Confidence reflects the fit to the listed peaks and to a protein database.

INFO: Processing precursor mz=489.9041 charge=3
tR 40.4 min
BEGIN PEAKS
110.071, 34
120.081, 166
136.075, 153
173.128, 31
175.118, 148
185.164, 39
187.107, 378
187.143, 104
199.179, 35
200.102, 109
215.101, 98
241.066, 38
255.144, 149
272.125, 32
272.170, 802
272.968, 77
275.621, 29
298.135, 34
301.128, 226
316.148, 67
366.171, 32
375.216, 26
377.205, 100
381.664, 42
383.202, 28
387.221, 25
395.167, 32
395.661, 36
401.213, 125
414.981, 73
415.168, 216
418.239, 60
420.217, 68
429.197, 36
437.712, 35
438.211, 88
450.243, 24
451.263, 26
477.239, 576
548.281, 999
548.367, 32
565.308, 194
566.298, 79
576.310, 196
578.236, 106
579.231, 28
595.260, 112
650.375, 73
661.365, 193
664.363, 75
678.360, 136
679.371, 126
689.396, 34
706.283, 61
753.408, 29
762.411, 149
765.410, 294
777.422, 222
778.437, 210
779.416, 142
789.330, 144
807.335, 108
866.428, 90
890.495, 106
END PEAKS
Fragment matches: immonium H (110.071); immonium F (120.081); immonium Y (136.075); y1 (175.118); y2-NH3 (255.144); y2 (272.170); b2 (301.128); y3-H2O (383.202); b6-H2O++ (395.167); b6-NH3++ (395.661); y3 (401.213); b3 (415.168); y4 (548.281); b4 (578.236); y5 (661.365); b5 (706.283); y6 (762.411); b6-H2O (789.330); b6 (807.335)
What it could be:
#1 YHNYQTLFEPR	0.99
Modifications: none | Formula: C68H94N18O19 | Share of listed intensity explained: 47% | Bonds covered: 9 of 10 | Species: Homo sapiens | Order not fixed by the main ion series: Y1-H2

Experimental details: Organism(s): Homo sapiens. Ion dissociation was performed by HCD.